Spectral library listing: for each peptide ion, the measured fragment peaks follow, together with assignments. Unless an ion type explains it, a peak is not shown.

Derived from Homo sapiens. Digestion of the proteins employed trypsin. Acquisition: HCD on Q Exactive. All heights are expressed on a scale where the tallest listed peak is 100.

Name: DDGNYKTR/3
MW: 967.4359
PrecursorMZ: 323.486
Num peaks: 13
84.081 17 imm(K-NH3)
88.040 61 a1
136.076 100 imm(Y)
172.072 4 GN internal
175.119 14 y1
276.167 18 y2
287.097 4 DGN internal
404.262 12 y3
567.324 20 y4
681.367 10 y5
738.389 58 y6
836.397 9 y7-NH3
853.417 21 y7
Assignment confidence: secure, 99%

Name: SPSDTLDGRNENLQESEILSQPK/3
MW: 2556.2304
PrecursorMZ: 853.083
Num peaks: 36
185.092 46 b2
226.155 12 y2-H2O
244.165 100 y2
272.123 15 b3
300.118 18 PSD internal
354.213 12 y3-H2O
387.150 34 b4
459.256 48 y4
470.184 13 b5-H2O
488.197 19 b5
572.342 46 y5
583.270 14 b6-H2O
685.424 39 y6
716.306 21 b7
814.467 25 y7
901.500 72 y8
1030.539 87 y9
1140.585 13 y10-H2O
1141.571 20 y10-NH3
1158.595 46 y10
1172.513 17 b11
1271.688 12 y11
1286.561 54 b12
1399.641 55 b13
1527.701 20 b14
1656.745 12 b15
1841.933 51 y16
1939.929 13 y17-NH3
1956.959 58 y17
2070.045 38 y18
2171.088 40 y19
2286.121 39 y20
2355.153 14 y21-H2O
2373.154 66 y21
2453.188 14 y22-NH3
2470.205 16 y22
Assignment confidence: secure, 99%